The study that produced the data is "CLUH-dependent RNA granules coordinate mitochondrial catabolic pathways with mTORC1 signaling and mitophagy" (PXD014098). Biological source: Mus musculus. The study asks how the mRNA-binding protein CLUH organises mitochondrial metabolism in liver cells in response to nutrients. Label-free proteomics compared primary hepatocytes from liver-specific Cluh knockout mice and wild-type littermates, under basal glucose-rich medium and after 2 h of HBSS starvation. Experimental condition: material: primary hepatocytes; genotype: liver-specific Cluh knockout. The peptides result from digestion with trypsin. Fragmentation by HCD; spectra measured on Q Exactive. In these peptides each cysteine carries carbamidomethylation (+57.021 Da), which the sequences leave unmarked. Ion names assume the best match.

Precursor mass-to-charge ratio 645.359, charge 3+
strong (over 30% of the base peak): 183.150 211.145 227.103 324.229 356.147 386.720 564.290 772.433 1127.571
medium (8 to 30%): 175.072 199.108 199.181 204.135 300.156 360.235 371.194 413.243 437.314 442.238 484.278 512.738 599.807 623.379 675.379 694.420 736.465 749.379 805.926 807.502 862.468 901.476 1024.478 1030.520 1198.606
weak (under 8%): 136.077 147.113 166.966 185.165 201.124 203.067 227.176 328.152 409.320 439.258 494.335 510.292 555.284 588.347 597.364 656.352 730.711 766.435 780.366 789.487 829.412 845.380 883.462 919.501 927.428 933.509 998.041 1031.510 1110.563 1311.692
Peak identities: y1 147.113; a2 183.150; int(PE-28) 199.108; int(LL-28) 199.181; int(SL) 201.124; y2 204.135; b2 211.145; int(PE) 227.103; int(LL) 227.176; int(IGE) 300.156; b3 324.229; int(PEE) 356.147; y3 360.235; int(GELA) 371.194; y7(2+) 386.720; a4 409.320; int(LIGE) 413.243; b4 437.314; y8-18(2+) 442.238; b5 494.335; y10-18(2+) 555.284; y10(2+) 564.290; y5 588.347; y11(2+) 599.807; b6 623.379; y12(2+) 656.352; y6 675.379; b7 736.465; y14(2+) 749.379; y7 772.433; b8-18 789.487; y15(2+) 805.926; b8 807.502; y16(2+) 862.468; y8-18 883.462; y8 901.476; y9 1030.520; y10 1127.571; y11 1198.606; y12 1311.692
Top hit: PLLIGELAPEEPSLDRGK
Match confidence: almost certain, 99%
Mods: none
Formula: C86H144N22O28
Matched intensity: 85%
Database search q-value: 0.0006
Organism: Mus musculus